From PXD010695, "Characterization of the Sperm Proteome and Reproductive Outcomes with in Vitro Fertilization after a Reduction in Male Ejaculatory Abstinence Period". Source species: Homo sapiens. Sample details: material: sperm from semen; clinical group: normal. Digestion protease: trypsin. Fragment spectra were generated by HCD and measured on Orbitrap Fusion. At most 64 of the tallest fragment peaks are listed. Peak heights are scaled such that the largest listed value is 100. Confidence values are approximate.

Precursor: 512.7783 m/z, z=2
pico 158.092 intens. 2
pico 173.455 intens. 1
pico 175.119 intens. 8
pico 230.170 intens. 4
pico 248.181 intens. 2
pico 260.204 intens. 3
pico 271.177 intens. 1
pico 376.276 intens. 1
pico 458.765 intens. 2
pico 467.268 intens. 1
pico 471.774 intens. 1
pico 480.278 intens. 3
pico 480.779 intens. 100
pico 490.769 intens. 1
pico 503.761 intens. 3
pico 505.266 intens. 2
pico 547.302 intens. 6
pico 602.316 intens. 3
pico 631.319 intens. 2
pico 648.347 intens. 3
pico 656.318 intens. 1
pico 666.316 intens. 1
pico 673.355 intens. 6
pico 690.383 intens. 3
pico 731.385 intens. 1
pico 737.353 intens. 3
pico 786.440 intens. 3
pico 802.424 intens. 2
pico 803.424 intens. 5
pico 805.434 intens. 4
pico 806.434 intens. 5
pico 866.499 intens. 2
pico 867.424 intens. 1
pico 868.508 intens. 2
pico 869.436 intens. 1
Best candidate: (tmt)-M(ox)TGMALR (fairly high, 90%)
PTMs: a TMT 6/10/11-plex tag on the N-terminus and oxidation on M1 | Calculated monoisotopic mass: 1023.5408 Da | Share of listed intensity explained: 74% | Source protein: Mitochondrial dicarboxylate carrier (SLC25A10, Q9UBX3) | Taxon: Homo sapiens | Measured neutral mass: 1023.542 Da | Order not fixed by the main ion series: G3-M4
Matched peaks: 158.092 -> y1-NH3, 175.119 -> y1, 230.170 -> whole tag, 271.177 -> y2-NH3, 480.779 -> prec-CH4SO^2, 547.302 -> y5, 602.316 -> b4-CH4SO, 631.319 -> y6-NH3, 648.347 -> y6, 666.316 -> b4, 673.355 -> b5-CH4SO, 737.353 -> b5, 786.440 -> b6-CH4SO